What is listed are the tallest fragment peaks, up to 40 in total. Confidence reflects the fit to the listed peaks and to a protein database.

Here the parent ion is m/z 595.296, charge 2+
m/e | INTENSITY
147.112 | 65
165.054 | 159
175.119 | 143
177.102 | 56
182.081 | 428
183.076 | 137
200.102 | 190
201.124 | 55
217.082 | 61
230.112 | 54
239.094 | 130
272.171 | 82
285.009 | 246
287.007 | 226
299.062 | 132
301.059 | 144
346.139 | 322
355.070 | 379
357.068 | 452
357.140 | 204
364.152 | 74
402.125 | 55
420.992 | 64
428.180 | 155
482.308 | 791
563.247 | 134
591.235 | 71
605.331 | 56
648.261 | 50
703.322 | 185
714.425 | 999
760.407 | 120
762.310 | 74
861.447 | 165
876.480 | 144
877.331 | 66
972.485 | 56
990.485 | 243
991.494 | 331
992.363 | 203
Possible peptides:
  AQETYDPIPR, 0.99
Precursor neutral mass: 1188.577 Da; Residues the ladder does not order: A1-Q2, Y5-D6, P7-I8
Identified fragments: 175.119 (y1) | 272.171 (y2) | 482.308 (y4) | 760.407 (y6) | 861.447 (y7) | 990.485 (y8) | 200.102 (b2) | 972.485 (y8-H2O) | 183.076 (b2-NH3)

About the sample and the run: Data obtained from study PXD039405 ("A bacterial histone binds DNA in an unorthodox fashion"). The enzyme used for digestion was trypsin. MS2 fragmentation method: HCD.